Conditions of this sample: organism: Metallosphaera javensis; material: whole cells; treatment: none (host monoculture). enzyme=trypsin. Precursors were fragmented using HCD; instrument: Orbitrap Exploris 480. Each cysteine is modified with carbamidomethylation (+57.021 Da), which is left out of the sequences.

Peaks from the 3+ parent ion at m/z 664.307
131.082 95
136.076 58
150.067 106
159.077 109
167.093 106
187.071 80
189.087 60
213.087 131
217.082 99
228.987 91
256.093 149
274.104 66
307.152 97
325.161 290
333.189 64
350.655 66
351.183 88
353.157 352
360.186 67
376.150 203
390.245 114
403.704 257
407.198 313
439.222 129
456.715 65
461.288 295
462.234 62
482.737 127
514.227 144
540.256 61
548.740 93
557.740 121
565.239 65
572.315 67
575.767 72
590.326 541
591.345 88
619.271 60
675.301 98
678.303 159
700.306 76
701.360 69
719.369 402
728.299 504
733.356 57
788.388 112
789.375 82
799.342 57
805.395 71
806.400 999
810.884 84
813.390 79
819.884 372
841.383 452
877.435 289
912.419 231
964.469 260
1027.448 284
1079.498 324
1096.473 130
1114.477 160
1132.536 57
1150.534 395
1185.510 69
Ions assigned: {"a2": 131.08, "imm. Y": 136.08, "b2": 159.08, "internal AD": 187.07, "internal SE-28": 189.09, "internal PD": 213.09, "internal SE": 217.08, "internal ADS-18": 256.09, "internal ADS": 274.10, "a4": 325.16, "y6-18^2+": 351.18, "b4": 353.16, "y6^2+": 360.19, "internal PDY": 376.15, "y3": 390.25, "y7^2+": 403.70, "y8^2+": 439.22, "b9^2+": 456.72, "y4": 461.29, "y9^2+": 482.74, "b10^2+": 514.23, "y10^2+": 540.26, "b11-18^2+": 548.74, "b11^2+": 557.74, "b6": 565.24, "y5-18": 572.32, "y11^2+": 575.77, "y5": 590.33, "internal PDYIAD": 675.30, "a7": 700.31, "y6-18": 701.36, "y6": 719.37, "b7": 728.30, "y7-18": 788.39, "y7-17": 789.38, "y7": 806.40, "y15-18^2+": 810.88, "a8": 813.39, "y15^2+": 819.88, "b8": 841.38, "y8": 877.44, "b9": 912.42, "y9": 964.47, "b10": 1027.45, "y10": 1079.50, "b11-18": 1096.47, "b11": 1114.48, "y11": 1150.53, "b12": 1185.51}
Call: GTGHPDYIADSASEEASRK
Estimated confidence: confident, 99%
PTMs: none
Chemical formula: C82H127N25O33
Explained intensity: 87%
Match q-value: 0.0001
Measured neutral mass: 1989.899 Da
Residues whose order the peaks leave open: G1-T2, G3-H4, P5-D6, S17-K19